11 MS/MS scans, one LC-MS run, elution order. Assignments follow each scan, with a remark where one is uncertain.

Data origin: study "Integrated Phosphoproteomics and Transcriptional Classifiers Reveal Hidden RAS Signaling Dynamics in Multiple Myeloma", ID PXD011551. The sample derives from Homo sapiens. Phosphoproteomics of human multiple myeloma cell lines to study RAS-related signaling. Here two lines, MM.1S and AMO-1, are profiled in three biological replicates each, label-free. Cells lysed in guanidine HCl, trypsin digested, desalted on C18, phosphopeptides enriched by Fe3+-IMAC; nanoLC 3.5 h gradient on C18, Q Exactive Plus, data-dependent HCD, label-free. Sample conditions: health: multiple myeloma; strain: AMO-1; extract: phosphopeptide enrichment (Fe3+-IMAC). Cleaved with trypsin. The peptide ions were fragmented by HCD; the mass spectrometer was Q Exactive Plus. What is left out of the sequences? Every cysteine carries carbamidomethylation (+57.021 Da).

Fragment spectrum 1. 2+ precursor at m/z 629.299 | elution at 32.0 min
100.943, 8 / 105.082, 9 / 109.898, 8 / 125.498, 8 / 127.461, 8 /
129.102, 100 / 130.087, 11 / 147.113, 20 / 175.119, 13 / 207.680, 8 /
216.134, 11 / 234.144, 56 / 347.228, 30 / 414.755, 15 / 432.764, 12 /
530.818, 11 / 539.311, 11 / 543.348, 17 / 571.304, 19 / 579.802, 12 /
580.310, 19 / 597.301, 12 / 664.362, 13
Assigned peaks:
y1	147.11
y2	234.14
y3	347.23
y5	543.35
y1-H2O	129.10
y1-NH3	130.09
y2-H2O	216.13
p-H3PO4²⁺	580.31
p-CH4SO²⁺	597.30
Ranked matches:
  KM(+15.99)ANSS(+79.97)PVLSK - 0.70
  KM(+15.99)ANS(+79.97)SPVLSK - 0.15
Same sequence; the site is what is uncertain.
Species: Homo sapiens
Measured neutral mass: 1256.583 Da

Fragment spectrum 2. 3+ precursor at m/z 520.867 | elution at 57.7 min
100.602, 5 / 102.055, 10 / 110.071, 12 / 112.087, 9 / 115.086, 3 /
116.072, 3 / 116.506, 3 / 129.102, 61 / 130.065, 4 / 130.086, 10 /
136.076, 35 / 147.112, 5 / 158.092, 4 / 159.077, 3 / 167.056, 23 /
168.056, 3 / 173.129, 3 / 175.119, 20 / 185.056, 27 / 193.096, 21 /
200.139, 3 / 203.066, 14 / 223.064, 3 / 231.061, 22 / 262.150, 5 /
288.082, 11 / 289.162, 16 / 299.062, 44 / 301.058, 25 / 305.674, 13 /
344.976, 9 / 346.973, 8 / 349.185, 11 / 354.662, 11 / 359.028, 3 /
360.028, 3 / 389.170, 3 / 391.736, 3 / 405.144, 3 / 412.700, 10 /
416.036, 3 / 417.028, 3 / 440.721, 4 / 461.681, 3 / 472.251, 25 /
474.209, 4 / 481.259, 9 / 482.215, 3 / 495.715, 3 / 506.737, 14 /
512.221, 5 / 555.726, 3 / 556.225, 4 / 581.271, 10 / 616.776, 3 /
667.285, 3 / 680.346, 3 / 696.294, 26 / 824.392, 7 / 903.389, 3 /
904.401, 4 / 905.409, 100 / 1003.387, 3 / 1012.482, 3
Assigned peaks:
y1	175.12
y2	262.15
y3	349.19
y7²⁺	461.68
y9²⁺	555.73
b2	231.06
b3	288.08
y1-NH3	158.09
y5-H3PO4	581.27
y6-H3PO4	696.29
y7-H3PO4	824.39
y7-H3PO4²⁺	412.70
y9-H3PO4²⁺	506.74
y11-H3PO4²⁺	616.78
a2	203.07
immonium R-NH3	112.09
immonium Y	136.08
y9²⁺ M+1	556.23
Ranked matches:
  DDGYSTKDS(+79.97)YSSR - 0.95
Explained intensity: 29%
Measured neutral mass: 1559.579 Da

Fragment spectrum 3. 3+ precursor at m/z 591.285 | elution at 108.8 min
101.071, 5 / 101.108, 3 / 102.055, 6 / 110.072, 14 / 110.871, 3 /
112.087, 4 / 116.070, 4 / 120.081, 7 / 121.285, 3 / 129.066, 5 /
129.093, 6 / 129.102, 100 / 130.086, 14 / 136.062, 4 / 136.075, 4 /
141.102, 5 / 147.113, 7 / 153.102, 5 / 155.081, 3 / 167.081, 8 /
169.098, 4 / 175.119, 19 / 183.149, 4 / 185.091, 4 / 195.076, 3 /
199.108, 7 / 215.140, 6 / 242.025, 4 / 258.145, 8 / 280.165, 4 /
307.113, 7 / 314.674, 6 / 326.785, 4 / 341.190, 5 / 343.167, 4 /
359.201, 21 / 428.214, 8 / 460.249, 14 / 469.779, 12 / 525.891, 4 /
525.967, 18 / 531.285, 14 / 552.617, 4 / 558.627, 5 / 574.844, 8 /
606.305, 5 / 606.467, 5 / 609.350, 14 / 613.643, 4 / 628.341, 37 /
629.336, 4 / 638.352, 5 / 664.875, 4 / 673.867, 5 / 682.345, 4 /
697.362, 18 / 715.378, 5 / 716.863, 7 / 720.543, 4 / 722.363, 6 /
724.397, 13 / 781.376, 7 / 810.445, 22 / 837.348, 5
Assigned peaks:
y1	175.12
y3	359.20
y4	460.25
y5	531.29
y6	628.34
y6²⁺	314.67
y3-H2O	341.19
y7-H3PO4	697.36
y8-H3PO4	810.45
y9-H3PO4²⁺	469.78
y11-H3PO4²⁺	574.84
b4-H3PO4	428.21
b6-H3PO4	638.35
a1	101.11
p-H3PO4³⁺	558.63
immonium E	102.06
immonium R-NH3	112.09
Ranked matches:
  KTES(+79.97)PIKLS(+79.97)PATPSR - 0.90
  KT(+79.97)ESPIKLS(+79.97)PATPSR - 0.10
Same sequence; the site is what is uncertain.
Explained intensity: 35%
Species: Homo sapiens
Measured neutral mass: 1770.833 Da

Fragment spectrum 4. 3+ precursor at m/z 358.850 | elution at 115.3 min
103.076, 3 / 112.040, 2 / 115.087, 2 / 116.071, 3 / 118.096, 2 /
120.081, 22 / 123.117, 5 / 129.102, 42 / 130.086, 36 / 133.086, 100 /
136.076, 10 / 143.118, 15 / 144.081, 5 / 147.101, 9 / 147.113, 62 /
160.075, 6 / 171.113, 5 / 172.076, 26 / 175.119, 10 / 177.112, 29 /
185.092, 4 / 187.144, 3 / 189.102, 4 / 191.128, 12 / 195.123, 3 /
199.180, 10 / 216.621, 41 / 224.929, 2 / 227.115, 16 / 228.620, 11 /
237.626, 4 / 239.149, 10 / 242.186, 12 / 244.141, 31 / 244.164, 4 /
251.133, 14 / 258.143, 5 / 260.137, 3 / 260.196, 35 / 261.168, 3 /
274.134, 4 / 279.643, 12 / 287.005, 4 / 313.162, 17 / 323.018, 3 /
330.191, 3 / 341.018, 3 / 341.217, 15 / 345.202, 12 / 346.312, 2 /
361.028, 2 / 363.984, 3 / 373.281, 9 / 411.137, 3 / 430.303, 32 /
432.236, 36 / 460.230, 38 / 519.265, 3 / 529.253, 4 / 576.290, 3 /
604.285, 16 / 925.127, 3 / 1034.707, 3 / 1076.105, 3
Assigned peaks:
y1	147.11
y2	260.20
y3	373.28
y3²⁺	187.14
y4	430.30
b2	244.14
b3	411.14
y1-H2O	129.10
y1-NH3	130.09
y2-H2O	242.19
b2-NH3	227.12
b3-H3PO4	313.16
b4-H3PO4	460.23
b5-H3PO4²⁺	274.13
b6-H3PO4	604.29
SGL internal	258.14
immonium F	120.08
Ranked matches:
  SRS(+79.97)FSGLIK - 0.98
Explained intensity: 45%
Species: Homo sapiens
Measured neutral mass: 1073.528 Da

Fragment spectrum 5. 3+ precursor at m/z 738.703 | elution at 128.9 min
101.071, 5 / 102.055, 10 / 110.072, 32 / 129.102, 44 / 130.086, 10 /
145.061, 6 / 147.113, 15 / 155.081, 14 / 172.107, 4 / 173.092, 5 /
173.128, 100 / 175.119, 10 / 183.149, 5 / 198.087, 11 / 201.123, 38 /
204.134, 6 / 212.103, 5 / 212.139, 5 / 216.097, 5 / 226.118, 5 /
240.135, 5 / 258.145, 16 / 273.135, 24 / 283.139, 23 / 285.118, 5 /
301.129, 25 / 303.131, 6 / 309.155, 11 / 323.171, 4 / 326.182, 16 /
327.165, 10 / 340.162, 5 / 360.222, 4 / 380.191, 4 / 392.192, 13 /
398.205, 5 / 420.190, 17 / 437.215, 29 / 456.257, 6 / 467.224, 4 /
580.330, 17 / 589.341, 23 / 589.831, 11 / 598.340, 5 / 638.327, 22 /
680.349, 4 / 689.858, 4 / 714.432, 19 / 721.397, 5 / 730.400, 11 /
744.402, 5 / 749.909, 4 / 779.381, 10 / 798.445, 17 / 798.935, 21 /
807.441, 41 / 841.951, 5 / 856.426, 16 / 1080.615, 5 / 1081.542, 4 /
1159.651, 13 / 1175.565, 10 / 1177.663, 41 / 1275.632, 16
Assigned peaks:
y1	147.11
y4	360.22
y7	714.43
y10	1081.54
y12	1275.63
y12²⁺	638.33
y15²⁺	779.38
y17²⁺	856.43
b2	201.12
b3	258.15
y1-H2O	129.10
y1-NH3	130.09
y11-H3PO4	1080.62
y12-H3PO4	1177.66
y12-H3PO4²⁺	589.34
y15-H3PO4²⁺	730.40
y17-H3PO4²⁺	807.44
b3-H2O	240.14
b4-H2O	327.17
b5-H2O	398.21
a2	173.13
GS internal	145.06
PG internal	155.08
GSA-H2O internal	198.09
GPG internal	212.10
GSA internal	216.10
QP internal	226.12
PGQ internal	283.14
GSAS internal	303.13
PGPG internal	309.16
QPP internal	323.17
GPGQ internal	340.16
PGQP internal	380.19
PGPGQ internal	437.22
immonium Q	101.07
Ranked matches:
  SLGSASPGPGQPPLSS(+79.97)PTRGGVK - 0.75
  SLGSASPGPGQPPLS(+79.97)SPTRGGVK - 0.10
Same sequence; the site is what is uncertain.
Species: Homo sapiens
Measured neutral mass: 2213.087 Da

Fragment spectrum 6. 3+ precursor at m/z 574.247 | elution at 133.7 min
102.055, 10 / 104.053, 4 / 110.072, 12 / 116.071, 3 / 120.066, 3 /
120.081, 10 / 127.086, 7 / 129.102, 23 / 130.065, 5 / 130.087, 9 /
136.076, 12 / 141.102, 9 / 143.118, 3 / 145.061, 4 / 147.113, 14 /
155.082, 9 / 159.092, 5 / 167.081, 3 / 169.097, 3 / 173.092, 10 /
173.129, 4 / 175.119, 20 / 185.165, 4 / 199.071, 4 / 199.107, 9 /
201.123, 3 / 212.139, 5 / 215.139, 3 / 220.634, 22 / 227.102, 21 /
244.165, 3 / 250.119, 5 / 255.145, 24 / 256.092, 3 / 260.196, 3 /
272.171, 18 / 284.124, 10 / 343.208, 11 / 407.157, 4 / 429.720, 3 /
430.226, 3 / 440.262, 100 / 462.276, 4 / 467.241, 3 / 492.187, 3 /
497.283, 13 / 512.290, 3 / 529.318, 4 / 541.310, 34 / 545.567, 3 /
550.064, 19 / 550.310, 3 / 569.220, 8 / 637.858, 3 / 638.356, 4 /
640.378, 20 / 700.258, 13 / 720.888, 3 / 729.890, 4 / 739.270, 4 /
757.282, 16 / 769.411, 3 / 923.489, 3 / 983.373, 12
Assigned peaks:
y1	175.12
y2	272.17
y3	343.21
y4	440.26
y4²⁺	220.63
y5	541.31
y6	640.38
y9	923.49
b2	145.06
y2-NH3	255.15
b3-H2O	256.09
b6-H3PO4	569.22
b7-H3PO4	700.26
b8-H3PO4	757.28
b10-H3PO4	983.37
GP-CO internal	127.09
PA-CO internal	141.10
GP internal	155.08
PA internal	169.10
VT-CO internal	173.13
TP internal	199.11
VT internal	201.12
PE internal	227.10
GPE internal	284.12
immonium E	102.06
immonium M	104.05
Ranked matches:
  GSES(+79.97)PEMGPEVTPAPR - 0.98
Explained intensity: 64%
Species: Homo sapiens
Measured neutral mass: 1719.719 Da

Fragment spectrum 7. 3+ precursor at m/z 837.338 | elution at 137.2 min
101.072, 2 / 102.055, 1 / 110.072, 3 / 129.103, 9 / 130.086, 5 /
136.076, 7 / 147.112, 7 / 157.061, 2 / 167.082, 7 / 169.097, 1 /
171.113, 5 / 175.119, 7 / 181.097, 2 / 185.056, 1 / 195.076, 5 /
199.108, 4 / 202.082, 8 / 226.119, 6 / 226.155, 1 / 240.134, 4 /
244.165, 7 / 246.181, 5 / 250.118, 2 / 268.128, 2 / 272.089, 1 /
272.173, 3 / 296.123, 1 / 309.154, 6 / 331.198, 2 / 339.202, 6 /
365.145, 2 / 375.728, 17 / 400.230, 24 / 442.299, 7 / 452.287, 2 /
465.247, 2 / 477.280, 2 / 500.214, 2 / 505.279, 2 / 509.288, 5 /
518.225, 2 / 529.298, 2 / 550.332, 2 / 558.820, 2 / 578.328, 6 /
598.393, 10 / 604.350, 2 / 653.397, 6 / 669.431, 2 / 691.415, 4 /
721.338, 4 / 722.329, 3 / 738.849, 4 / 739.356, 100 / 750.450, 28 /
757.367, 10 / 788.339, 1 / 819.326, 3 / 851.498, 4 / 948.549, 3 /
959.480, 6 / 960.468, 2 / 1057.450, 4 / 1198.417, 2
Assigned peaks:
y1	147.11
y2	246.18
y4	442.30
y6	653.40
y7	750.45
y7²⁺	375.73
y8	851.50
y9	948.55
b2	202.08
y1-H2O	129.10
y1-NH3	130.09
y10-H3PO4²⁺	509.29
y11-H3PO4²⁺	558.82
b2-NH3	185.06
b3-NH3	272.09
b11-H3PO4	1198.42
PPN internal	309.15
PPNPV internal	505.28
immonium Q	101.07
immonium E	102.06
immonium H	110.07
Ranked matches:
  SNSQS(+79.97)DSHDEEVS(+79.97)PTPPNPVVK - 0.40
  SNS(+79.97)QSDSHDEEVS(+79.97)PTPPNPVVK - 0.25
  SNSQSDS(+79.97)HDEEVS(+79.97)PTPPNPVVK - 0.25
Same sequence; the site is what is uncertain.
Species: Homo sapiens
Measured neutral mass: 2508.992 Da

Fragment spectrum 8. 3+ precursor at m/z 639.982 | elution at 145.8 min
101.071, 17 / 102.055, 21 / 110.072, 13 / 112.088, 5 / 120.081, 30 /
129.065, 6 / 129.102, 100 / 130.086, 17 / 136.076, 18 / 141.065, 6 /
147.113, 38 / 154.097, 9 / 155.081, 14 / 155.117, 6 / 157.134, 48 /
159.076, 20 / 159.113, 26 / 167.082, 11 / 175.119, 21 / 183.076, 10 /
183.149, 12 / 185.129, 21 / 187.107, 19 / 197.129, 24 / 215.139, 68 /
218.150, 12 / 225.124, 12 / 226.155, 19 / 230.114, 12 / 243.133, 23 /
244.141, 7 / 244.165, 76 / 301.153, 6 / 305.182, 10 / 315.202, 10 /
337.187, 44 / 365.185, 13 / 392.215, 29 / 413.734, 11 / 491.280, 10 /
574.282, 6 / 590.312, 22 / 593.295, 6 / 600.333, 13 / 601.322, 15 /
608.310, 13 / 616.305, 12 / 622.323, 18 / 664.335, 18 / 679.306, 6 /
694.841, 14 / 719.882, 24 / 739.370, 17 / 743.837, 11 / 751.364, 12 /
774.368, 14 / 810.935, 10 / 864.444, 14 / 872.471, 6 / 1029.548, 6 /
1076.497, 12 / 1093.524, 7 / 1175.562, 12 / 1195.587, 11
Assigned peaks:
y1	147.11
y2	244.17
y3	315.20
y8	872.47
y13²⁺	719.88
y1-H2O	129.10
y1-NH3	130.09
y2-H2O	226.16
y15-H3PO4²⁺	810.94
b2-NH3	183.08
b12-H2O²⁺	679.31
b13-H2O²⁺	743.84
a1	101.07
immonium E	102.06
immonium R-NH3	112.09
Ranked matches:
  QAS(+79.97)LSRPPESELEVAPK - 0.85
Explained intensity: 32%
Species: Homo sapiens
Measured neutral mass: 1916.924 Da

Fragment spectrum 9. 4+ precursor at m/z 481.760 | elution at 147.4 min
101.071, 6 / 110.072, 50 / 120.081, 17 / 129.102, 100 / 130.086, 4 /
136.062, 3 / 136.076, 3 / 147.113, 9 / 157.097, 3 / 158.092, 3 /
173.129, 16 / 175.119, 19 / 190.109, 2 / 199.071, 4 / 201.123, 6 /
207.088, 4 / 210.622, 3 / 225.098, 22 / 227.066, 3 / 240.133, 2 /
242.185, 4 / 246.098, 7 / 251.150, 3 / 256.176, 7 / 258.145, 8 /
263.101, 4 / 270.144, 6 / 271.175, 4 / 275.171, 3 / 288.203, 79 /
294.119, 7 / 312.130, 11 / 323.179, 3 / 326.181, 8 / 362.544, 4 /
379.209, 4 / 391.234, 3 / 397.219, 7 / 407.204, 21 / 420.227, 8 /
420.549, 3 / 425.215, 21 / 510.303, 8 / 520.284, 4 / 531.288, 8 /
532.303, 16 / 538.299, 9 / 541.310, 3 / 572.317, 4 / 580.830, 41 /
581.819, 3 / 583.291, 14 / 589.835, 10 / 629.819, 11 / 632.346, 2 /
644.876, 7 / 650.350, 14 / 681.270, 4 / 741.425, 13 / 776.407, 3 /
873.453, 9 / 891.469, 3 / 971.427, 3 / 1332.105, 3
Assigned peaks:
y1	175.12
y2	288.20
y4	531.29
y6	741.43
y10²⁺	629.82
b2	225.10
b3	312.13
b4	425.22
b5	538.30
y1-NH3	158.09
y2-NH3	271.18
y9-H3PO4²⁺	532.30
y10-H3PO4²⁺	580.83
y11-H3PO4²⁺	644.88
b2-H2O	207.09
b3-H2O	294.12
b4-H2O	407.20
b5-H2O	520.28
b10-H2O²⁺	583.29
a4	397.22
a5	510.30
SI-CO internal	173.13
SI internal	201.12
LK internal	242.19
immonium Q	101.07
immonium H	110.07
Ranked matches:
  HSSILKPPRS(+79.97)PLQDLR - 0.99
Explained intensity: 59%
Species: Homo sapiens
Measured neutral mass: 1923.011 Da

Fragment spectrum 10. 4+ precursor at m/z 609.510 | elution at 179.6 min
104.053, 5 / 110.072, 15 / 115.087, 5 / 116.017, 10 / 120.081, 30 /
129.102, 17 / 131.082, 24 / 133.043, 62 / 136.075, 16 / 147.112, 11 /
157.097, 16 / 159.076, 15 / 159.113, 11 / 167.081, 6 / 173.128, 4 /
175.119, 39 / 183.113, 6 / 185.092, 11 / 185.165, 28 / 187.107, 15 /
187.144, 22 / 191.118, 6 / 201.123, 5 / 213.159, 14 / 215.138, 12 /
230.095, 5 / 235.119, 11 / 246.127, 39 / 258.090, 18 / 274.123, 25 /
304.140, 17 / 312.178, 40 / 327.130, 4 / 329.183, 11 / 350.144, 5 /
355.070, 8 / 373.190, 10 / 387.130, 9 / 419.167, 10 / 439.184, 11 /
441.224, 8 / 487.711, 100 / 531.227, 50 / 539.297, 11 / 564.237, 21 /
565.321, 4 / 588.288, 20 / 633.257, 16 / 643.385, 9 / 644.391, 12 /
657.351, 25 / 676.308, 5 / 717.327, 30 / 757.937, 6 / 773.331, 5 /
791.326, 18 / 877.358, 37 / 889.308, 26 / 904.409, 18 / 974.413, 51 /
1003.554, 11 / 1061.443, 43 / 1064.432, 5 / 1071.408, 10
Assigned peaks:
y1	175.12
y2	312.18
y3	441.22
y4	588.29
y5	717.33
y6	877.36
y6²⁺	439.18
y7	974.41
y7²⁺	487.71
y8	1061.44
y8²⁺	531.23
b2	159.08
b8	889.31
b7-H3PO4	676.31
b8-H3PO4	791.33
b9-H3PO4	904.41
a2	131.08
SP-CO internal	157.10
VS-CO internal	159.11
SP-H2O internal	167.08
SP internal	185.09
LV-CO internal	185.17
VS internal	187.11
LV internal	213.16
PC-CO internal	230.10
PH internal	235.12
LC-CO internal	246.13
PC internal	258.09
LC internal	274.12
PHD internal	350.14
CLV internal	373.19
PCE internal	387.13
PHDVD internal	564.24
immonium H	110.07
immonium F	120.08
immonium C(cam)	133.04
Ranked matches:
  SAS(+79.97)PHDVDLCLVSPCEFEHR - 0.95
Explained intensity: 76%
Species: Homo sapiens
Measured neutral mass: 2434.011 Da

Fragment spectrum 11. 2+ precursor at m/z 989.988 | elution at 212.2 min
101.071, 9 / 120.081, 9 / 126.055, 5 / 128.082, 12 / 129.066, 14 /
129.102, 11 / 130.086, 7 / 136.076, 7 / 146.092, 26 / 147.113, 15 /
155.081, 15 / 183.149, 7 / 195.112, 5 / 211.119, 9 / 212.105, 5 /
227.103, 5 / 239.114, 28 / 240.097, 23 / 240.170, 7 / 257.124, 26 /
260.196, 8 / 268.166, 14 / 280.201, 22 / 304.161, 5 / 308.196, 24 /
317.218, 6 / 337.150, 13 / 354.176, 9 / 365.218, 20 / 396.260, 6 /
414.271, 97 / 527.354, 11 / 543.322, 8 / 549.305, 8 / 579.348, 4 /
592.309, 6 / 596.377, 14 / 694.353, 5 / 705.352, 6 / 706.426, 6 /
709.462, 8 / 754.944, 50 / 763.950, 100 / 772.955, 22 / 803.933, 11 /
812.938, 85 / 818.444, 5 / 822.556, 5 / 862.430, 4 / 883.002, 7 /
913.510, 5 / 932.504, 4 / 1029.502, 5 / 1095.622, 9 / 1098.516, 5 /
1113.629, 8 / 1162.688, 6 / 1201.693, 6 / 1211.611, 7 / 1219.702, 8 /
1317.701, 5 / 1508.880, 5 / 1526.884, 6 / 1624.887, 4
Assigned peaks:
y1	147.11
y2	260.20
y3	317.22
y4	414.27
y5	527.35
y6	694.35
b2	257.12
b3	354.18
y1-H2O	129.10
y1-NH3	130.09
y4-H2O	396.26
y6-H3PO4	596.38
y7-H3PO4	709.46
y16-H3PO4²⁺	812.94
b2-H2O	239.11
b2-NH3	240.10
b3-NH3	337.15
a1	101.07
GP internal	155.08
PP internal	195.11
PLG internal	268.17
PPL internal	308.20
PPLG internal	365.22
Ranked matches:
  QQPPLGPS(+79.97)SSLLS(+79.97)LPGLK - 0.40
  QQPPLGPSS(+79.97)SLLS(+79.97)LPGLK - 0.30
  QQPPLGPSSS(+79.97)LLS(+79.97)LPGLK - 0.30
Same sequence; the site is what is uncertain.
Species: Homo sapiens
Measured neutral mass: 1977.961 Da